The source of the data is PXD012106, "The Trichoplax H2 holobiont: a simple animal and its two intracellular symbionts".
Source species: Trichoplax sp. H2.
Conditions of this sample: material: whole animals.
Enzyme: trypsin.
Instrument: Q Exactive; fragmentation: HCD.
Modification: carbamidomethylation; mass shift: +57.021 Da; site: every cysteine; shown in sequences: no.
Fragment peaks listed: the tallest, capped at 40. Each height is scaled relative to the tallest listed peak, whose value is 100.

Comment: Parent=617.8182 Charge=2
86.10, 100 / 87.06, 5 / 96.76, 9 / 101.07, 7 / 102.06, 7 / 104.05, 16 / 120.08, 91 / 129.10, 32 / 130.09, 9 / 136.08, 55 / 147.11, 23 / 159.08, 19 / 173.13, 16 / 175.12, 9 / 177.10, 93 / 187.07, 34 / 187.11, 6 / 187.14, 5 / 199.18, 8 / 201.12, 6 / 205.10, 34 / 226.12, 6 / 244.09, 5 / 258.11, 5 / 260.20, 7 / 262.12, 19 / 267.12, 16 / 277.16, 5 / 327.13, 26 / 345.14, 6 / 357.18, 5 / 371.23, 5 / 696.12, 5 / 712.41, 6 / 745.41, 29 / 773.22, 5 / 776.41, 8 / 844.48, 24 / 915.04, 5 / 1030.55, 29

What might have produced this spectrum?
* GFGEVDIQEIK, high

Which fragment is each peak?
86.10 immonium L/I, 177.10 a2, 120.08 immonium F, 205.10 b2, 187.07 internal-GE, 129.10 y1-H2O, 745.41 y6, 844.48 y7, 147.11 y1, 262.12 b3, 159.08 internal-GE-CO, 130.09 y1-NH3, 102.06 immonium E, 260.20 y2, 101.07 immonium Q, 258.11 internal-QE, 371.23 y3-H2O

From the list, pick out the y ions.
y1, y2, y6 and y7.

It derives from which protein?
Rhodanese domain-containing protein (TRIADDRAFT_55455, B3RUY2, Trichoplax adhaerens), residues 124 to 134.